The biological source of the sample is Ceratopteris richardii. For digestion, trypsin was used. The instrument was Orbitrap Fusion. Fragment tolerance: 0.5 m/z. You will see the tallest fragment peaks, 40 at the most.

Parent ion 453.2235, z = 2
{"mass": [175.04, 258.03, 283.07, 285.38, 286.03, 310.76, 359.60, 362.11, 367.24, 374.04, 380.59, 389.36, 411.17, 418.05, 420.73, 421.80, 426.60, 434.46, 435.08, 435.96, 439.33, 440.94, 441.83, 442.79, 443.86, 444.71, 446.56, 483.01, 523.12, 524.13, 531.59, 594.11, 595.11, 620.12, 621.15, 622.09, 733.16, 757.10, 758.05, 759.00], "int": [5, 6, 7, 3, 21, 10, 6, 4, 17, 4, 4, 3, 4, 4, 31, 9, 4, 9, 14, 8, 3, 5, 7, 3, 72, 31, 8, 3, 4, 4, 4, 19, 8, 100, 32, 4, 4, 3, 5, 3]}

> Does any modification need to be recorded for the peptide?
The answer is no.

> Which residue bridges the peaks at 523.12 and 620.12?
The observed gap, 97.00, agrees with the residue mass of proline (P), 97.05.

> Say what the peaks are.
523.12 y5, 620.12 y6, 310.76 y6^2+, 733.16 y7, 367.24 y7^2+, 286.03 b3, 362.11 y3-17, 418.05 y4-18, 258.03 a3, 443.86 p-18^2+, 621.15 y6 isotope

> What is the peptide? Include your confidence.
GDIPSGMTK
Assignment confidence: 0.99
Other possibilities: none

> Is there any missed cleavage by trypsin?
Missed sites: 0.

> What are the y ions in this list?
y5, y6 and y7.

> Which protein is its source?
FAD-binding FR-type domain-containing protein (KP509_26G038500, A0A8T2RK59), residues 182 to 190.

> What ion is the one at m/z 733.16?
m/z 733.16 represents y7, namely the last 7 residues (IPSGMTK), charge 1+.